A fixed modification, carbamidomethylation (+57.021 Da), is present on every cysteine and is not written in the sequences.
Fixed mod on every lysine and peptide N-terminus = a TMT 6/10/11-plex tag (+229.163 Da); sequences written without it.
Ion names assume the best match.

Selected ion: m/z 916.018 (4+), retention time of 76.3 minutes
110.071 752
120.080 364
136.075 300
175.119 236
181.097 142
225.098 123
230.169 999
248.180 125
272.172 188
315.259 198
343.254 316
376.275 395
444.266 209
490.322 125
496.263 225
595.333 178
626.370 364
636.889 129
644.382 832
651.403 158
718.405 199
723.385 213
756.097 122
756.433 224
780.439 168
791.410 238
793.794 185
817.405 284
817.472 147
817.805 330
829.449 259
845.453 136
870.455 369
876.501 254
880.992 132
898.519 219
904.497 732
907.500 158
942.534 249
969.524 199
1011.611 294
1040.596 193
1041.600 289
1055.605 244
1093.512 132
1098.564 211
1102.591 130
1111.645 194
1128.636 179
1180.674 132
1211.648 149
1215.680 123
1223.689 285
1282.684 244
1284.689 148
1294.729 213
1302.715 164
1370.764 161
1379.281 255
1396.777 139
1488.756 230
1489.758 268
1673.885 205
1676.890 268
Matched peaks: 230.169 -> tag ion, 644.382 -> b4+, 110.071 -> imm(H), 904.497 -> b6+, 870.455 -> y7+, 120.080 -> imm(F), 626.370 -> b4-H2O+, 817.805 -> b18+++ 13C, 136.075 -> imm(Y), 1223.689 -> y19++, 1379.281 -> y22++, 876.501 -> a6+, 1282.684 -> y11+, 175.119 -> y1+, 496.263 -> y4+, 756.433 -> b16+++ 13C, 723.385 -> y6+, 1098.564 -> y9+, 444.266 -> b2+, 969.524 -> y8+, 718.405 -> b15+++, 1111.645 -> y17++, 272.172 -> y2+, 793.794 -> b17+++, 595.333 -> y5+, 1302.715 -> b10+, 1370.764 -> y22-NH3++, 1211.648 -> y10+, 1284.689 -> b10-H2O+, 817.472 -> b18+++, 1102.591 -> b8+, 1215.680 -> b9+, 225.098 -> SH internal, 756.097 -> b16+++
Top hit: VDLSPYPTISHINKELLALEVFQVSHPR [near certain, 99%]
Modifications: only the fixed ones
Share of listed intensity explained: 61%
Backbone bonds with an ion: 19 of 27
Taxon: Mus musculus
Precursor neutral mass: 3660.043 Da

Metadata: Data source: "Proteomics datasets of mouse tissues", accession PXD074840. The sample was sourced from Mus musculus. Recorded for this sample: strain: C57BL/6N; sex: male and female mixed in TMT set. The proteins had been digested by trypsin. Tandem mass spectra were obtained on Orbitrap Exploris 240 by means of HCD fragmentation.